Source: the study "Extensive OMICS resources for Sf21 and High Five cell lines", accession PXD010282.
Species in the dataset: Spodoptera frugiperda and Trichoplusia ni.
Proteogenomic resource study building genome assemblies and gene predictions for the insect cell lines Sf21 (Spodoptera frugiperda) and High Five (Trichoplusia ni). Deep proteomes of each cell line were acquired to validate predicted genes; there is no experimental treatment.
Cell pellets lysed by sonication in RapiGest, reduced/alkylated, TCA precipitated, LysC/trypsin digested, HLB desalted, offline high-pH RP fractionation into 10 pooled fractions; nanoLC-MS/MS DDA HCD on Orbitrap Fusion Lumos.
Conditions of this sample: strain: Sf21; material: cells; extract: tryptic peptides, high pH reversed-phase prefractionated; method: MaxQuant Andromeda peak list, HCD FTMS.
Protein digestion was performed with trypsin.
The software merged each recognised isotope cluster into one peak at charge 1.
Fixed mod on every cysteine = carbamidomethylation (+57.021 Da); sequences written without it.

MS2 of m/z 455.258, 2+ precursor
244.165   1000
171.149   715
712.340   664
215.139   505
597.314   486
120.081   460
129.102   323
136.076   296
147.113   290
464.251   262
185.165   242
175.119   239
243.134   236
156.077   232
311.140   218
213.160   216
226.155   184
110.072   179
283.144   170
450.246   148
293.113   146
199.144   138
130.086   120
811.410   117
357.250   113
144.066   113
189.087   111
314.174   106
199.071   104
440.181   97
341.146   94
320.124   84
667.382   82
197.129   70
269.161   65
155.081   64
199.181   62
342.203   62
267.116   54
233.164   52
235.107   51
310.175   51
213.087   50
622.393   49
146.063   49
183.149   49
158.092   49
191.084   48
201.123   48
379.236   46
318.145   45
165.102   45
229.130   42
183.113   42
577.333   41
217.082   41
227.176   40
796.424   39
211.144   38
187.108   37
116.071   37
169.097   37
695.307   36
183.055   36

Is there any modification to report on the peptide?
No, none.

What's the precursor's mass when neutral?
The calculation (m/z − 1.00728) × 2 returns 908.501 Da.

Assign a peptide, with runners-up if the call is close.
1. LEYFIPK: 0.95

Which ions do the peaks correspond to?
{"244.165": "y2", "215.139": "a2", "120.081": "Imm-F", "129.102": "y1-H2O", "136.076": "Imm-Y", "147.113": "y1", "243.134": "b2", "226.155": "y2-H2O", "130.086": "y1-NH3", "357.250": "y3", "440.181": "internal EYF", "667.382": "y5", "796.424": "y6"}